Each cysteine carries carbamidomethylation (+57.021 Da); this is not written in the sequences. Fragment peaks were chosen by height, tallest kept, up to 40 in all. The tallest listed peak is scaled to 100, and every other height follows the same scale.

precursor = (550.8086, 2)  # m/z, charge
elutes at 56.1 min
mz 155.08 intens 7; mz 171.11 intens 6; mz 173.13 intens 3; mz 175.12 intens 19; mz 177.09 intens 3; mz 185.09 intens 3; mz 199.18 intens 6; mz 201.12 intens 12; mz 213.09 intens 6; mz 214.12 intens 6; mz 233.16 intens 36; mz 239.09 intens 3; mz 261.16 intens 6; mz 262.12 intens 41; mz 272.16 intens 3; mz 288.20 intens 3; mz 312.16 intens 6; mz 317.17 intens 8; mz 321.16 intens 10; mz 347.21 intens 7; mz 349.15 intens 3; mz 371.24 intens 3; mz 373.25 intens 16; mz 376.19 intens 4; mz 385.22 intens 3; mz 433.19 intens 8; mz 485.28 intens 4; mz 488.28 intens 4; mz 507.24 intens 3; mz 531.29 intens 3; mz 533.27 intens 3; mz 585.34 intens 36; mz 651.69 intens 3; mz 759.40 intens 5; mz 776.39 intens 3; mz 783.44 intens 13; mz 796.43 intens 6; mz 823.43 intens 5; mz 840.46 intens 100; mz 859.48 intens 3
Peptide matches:
1. FIGPTPDVVR 99%
Molecular formula: C51H81N13O14; Precursor error: +0.0 ppm; Intensity explained: 63%; Stretches of unproven order: F1-I2, P4-T5
Fragment assignments:
mz 155.08 intens 7 "internal GP"; mz 171.11 intens 6 "internal IG"; mz 173.13 intens 3 "?"; mz 175.12 intens 19 "y1"; mz 177.09 intens 3 "?"; mz 185.09 intens 3 "internal PD-CO"; mz 199.18 intens 6 "?"; mz 201.12 intens 12 "?"; mz 213.09 intens 6 "internal PD"; mz 214.12 intens 6 "?"; mz 233.16 intens 36 "a2"; mz 239.09 intens 3 "?"; mz 261.16 intens 6 "b2"; mz 262.12 intens 41 "?"; mz 272.16 intens 3 "?"; mz 288.20 intens 3 "?"; mz 312.16 intens 6 "internal PDV"; mz 317.17 intens 8 "?"; mz 321.16 intens 10 "?"; mz 347.21 intens 7 "?"; mz 349.15 intens 3 "?"; mz 371.24 intens 3 "?"; mz 373.25 intens 16 "y3"; mz 376.19 intens 4 "?"; mz 385.22 intens 3 "?"; mz 433.19 intens 8 "?"; mz 485.28 intens 4 "?"; mz 488.28 intens 4 "y4"; mz 507.24 intens 3 "?"; mz 531.29 intens 3 "?"; mz 533.27 intens 3 "?"; mz 585.34 intens 36 "y5"; mz 651.69 intens 3 "?"; mz 759.40 intens 5 "?"; mz 776.39 intens 3 "?"; mz 783.44 intens 13 "y7"; mz 796.43 intens 6 "?"; mz 823.43 intens 5 "y8-NH3"; mz 840.46 intens 100 "y8"; mz 859.48 intens 3 "?"

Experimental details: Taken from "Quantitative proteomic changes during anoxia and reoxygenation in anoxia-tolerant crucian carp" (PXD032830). Tissue lysis, acetone precipitation, reduction and alkylation, trypsin digestion, ZipTip C18 cleanup; nano-LC on a 50 cm PepMap C18 column with a Q Exactive, data-dependent top-10 HCD, label-free quantification. Experimental condition: organism: Carassius carassius. The digestion used trypsin. Mass spectrometer used: Q Exactive.